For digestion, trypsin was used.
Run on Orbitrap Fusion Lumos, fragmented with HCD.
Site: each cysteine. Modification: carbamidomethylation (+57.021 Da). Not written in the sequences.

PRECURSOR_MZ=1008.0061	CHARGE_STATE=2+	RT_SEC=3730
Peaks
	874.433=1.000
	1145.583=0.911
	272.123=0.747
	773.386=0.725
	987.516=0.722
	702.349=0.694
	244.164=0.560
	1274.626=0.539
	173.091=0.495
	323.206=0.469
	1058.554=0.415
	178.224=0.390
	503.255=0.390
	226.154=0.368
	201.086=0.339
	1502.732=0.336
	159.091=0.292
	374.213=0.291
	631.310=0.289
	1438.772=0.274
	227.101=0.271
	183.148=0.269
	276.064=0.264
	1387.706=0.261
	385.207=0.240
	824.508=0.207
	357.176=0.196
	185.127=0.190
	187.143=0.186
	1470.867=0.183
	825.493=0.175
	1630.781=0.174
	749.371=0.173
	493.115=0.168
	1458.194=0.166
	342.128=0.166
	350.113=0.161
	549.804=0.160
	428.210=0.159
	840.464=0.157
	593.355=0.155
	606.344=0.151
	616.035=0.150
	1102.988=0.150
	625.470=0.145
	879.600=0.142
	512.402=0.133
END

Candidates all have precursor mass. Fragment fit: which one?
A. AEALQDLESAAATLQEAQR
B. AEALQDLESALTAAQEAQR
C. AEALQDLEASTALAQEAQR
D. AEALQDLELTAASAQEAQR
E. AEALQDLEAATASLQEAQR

Answer: B (AEALQDLESALTAAQEAQR). Count of matched b and y ions: 13 for A, 16 for B, 13 for C, 12 for D and 11 for E.

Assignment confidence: 99%
Annotation: 173.09 (a2), 185.13 (internal AL), 201.09 (b2), 272.12 (b3), 357.18 (internal LQD), 374.21 (y3), 385.21 (b4), 428.21 (internal ALQD), 503.26 (y4), 631.31 (y5), 702.35 (y6), 773.39 (y7), 874.43 (y8), 987.52 (y9), 1058.55 (y10), 1145.58 (y11), 1274.63 (y12), 1387.71 (y13), 1502.73 (y14), 1630.78 (y15)